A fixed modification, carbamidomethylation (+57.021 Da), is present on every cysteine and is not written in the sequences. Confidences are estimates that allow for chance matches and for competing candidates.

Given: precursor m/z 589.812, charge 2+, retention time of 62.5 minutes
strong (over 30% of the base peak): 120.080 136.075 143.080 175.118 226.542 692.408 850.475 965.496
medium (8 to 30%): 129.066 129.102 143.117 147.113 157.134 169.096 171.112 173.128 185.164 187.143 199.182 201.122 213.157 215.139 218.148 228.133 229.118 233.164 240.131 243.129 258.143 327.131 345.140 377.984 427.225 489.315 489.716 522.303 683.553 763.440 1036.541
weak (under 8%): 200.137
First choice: AAADSAGLSLFR - high
Mods: none
Formula: C51H83N15O17
Bond coverage: 7 of 11
Observed mass: 1177.609 Da
Residues whose order the peaks leave open: G7-L8, S9-F11
Fragment matches: {"b2+": 143.08, "immonium F": 120.08, "y8+": 850.48, "y1+": 175.12, "y9+": 965.50, "y6+": 692.41, "y7+": 763.44, "y4+": 522.30, "y10+": 1036.54, "internal AADS": 345.14, "internal GLS": 258.14, "internal GLS-H2O": 240.13}

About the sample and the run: Experimental condition: material: tomb wall material. The proteins were cleaved with trypsin. Measured on Orbitrap Exploris 480 (HCD).